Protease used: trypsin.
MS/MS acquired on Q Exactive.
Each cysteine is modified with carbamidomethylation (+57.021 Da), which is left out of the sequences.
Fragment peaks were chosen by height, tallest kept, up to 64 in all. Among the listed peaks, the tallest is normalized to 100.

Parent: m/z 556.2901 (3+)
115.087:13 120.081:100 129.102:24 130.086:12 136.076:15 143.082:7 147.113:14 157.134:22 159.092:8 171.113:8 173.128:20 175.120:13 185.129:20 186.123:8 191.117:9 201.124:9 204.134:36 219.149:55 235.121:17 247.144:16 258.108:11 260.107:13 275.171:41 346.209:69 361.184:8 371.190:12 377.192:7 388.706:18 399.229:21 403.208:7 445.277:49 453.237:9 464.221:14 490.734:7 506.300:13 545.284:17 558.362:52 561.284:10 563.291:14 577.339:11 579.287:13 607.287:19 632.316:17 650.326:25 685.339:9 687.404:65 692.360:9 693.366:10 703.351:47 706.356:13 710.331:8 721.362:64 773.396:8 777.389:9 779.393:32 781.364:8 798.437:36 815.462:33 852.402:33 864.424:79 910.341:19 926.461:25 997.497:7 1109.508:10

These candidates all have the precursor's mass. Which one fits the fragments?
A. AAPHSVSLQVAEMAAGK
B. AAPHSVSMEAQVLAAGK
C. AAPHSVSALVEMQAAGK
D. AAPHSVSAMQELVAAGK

Selected: D, AAPHSVSAMQELVAAGK. Totals of matched b and y ions: 10 for A, 12 for B, 11 for C and 18 for D.

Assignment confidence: secure, 99%
Peak labels:
ion	m/z
a2	115.087
y1-H2O	129.102
y1-NH3	130.086
b2	143.082
y1	147.113
internal VA	171.113
y2-H2O	186.123
y2	204.134
internal PH	235.121
internal QE	258.108
internal MQ	260.107
y3	275.171
y4	346.209
b8++	361.184
internal QEL	371.190
b4	377.192
y8-H2O++	399.229
y5	445.277
b5	464.221
b10++	490.734
b6-H2O	545.284
y6	558.362
b6	563.291
internal PHSVSA	579.287
b7-H2O	632.316
b7	650.326
y7	687.404
a8	693.366
b8-H2O	703.351
b8	721.362
y8-NH3	798.437
y8	815.462
b9	852.402
b11	1109.508
Probably co-isolated: LAFSDAPVYK/2 at m/z 555.80, with b2 185.129, y4 506.300, y6 692.360, y7 779.393, y8 926.461, y9 997.497